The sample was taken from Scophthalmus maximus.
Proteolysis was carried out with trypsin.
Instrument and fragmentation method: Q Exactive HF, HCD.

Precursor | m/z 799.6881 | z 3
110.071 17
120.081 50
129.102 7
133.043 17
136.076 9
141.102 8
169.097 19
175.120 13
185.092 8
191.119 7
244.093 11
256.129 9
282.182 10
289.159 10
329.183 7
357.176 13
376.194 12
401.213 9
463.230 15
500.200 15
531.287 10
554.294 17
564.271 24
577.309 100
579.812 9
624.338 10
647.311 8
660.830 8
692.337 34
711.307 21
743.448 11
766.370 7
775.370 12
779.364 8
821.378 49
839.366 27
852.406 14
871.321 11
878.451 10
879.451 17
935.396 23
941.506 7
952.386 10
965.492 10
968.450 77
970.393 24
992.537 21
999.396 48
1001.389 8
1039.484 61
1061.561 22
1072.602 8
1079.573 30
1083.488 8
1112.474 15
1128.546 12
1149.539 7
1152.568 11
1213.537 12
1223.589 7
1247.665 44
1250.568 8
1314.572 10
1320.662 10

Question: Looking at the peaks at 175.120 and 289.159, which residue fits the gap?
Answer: Subtraction gives 114.039, which matches the residue mass of asparagine (N) (114.043).

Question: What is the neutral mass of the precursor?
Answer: 2396.042 Da, where the mass equals 3 times (m/z − 1.00728).

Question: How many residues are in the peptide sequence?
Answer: 20 residues.

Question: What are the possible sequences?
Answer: {"EGFC[+57.0215]FTEVLTTLC[+57.0215]QM[+15.9949]TSSNR": "almost certain"}

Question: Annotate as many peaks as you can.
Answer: 175.120 y1; 289.159 y2; 376.194 y3; 463.230 y4; 564.271 y5; 711.307 y6; 839.366 y7; 999.396 y8; 500.200 y8++; 1112.474 y9; 1213.537 y10; 1314.572 y11; 871.321 b7; 970.393 b8; 1083.488 b9; 647.311 y6-CH4SO; 775.370 y7-CH4SO; 935.396 y8-CH4SO; 1250.568 y11-CH4SO; 952.386 b8-H2O; 120.081 immonium F; 133.043 immonium C(cam)
Likely interfering peptide: LGASPQPDLLSPALAFEDPSAFR/3 at m/z 800.42, with 329.183 b4; 554.294 b6; 577.309 y5; 692.337 y6; 766.370 b8; 821.378 y7; 879.451 b9; 968.450 y8; 992.537 b10; 1039.484 y9; 1079.573 b11; 1152.568 y10; 1247.665 b13; 1320.662 y12